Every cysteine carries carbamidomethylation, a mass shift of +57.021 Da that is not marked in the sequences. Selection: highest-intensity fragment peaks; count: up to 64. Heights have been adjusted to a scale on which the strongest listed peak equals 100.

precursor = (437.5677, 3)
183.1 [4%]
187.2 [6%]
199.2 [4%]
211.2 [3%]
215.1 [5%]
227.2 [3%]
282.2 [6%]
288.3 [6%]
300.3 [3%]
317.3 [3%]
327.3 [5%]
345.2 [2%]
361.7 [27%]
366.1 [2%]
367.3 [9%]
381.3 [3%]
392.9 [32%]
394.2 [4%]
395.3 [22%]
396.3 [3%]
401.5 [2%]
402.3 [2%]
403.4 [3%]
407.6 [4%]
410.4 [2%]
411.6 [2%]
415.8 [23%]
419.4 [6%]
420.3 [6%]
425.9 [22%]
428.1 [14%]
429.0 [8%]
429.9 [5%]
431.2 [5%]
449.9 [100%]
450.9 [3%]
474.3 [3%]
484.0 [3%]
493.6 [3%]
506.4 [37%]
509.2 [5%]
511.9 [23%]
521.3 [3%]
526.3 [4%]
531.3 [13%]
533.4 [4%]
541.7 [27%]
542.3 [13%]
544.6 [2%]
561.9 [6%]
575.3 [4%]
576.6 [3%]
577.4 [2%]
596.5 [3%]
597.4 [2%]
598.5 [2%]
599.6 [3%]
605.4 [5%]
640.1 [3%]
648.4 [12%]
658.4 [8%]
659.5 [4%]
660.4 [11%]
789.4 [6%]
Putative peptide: EVALNMIHDIR, probability 99%
Chemical formula: C56H95N17O17S; Monoisotopic mass: 1309.6813 Da; Share of listed intensity explained: 47%; Bonds covered: 7 of 10; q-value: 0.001; Order not shown by the fragments: E1-V2, I7-H8, I10-R11
Annotation: 288.3 [y2] | 361.7 [y9+++] | 392.9 [y6++] | 395.3 [b4-H2O] | 396.3 [b4-H2O 13C] | 403.4 [y3] | 449.9 [y7++] | 506.4 [y8++] | 541.7 [y9++] | 658.4 [b6] | 659.5 [b6 13C]

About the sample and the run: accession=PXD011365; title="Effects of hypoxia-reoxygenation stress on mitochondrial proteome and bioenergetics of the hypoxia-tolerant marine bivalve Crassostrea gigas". The sample material stems from Magallana gigas. Experimental condition: material: gill mitochondria; extract: phosphoprotein-enriched mitochondrial proteins. Protease: trypsin. Fragment tolerance: 0.5 m/z.